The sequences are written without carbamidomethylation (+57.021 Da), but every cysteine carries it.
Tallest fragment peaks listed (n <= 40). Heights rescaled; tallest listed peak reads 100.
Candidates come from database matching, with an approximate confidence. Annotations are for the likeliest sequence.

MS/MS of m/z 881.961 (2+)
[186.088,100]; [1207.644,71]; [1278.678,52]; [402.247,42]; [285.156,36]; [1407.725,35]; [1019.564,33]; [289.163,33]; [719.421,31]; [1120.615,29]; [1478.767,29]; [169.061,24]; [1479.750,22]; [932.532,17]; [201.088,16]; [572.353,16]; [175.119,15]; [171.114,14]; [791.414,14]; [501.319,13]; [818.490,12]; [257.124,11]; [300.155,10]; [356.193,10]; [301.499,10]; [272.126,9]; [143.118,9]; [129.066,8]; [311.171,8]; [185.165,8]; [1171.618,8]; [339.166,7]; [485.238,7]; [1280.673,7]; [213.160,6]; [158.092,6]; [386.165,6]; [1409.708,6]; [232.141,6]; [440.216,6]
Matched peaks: y1 +R 175.119, y2 +G 232.141, y3 +G 289.163, y4 +I 402.247, y5 +V 501.319, y6 +A 572.353, y7 +F 719.421, y8 +V 818.490, y9 +N 932.532, y10 +S 1019.564, y11 +T 1120.615, y12 +S 1207.644, y13 +A 1278.678, y14 +E 1407.725, y15 +A 1478.767, b2 +GQ 186.088, b3 +V 285.156, b4 +A 356.193, b5 +E 485.238, b2-NH3 169.061, b4-NH3 339.166, a2 158.092, int. VA-CO 143.118, int. VA 171.114, int. VI-CO 185.165, int. AE 201.088, int. VI 213.160, int. AEA 272.126, int. VAE 300.155
Matches:
* GQVAEASTSNVFAVIGGR, probability 0.99
PTMs: none; Molecular formula: C75H123N23O26; Cleavages seen: 16 of 17

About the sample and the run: Biological source: Streptomyces peucetius subsp. caesius. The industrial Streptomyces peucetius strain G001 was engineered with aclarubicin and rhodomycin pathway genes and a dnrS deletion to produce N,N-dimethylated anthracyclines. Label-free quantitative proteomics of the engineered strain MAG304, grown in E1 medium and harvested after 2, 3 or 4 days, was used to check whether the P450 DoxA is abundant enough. Proteins were cut into peptides with trypsin. Spectra were acquired by HCD fragmentation; the instrument was Q Exactive HF.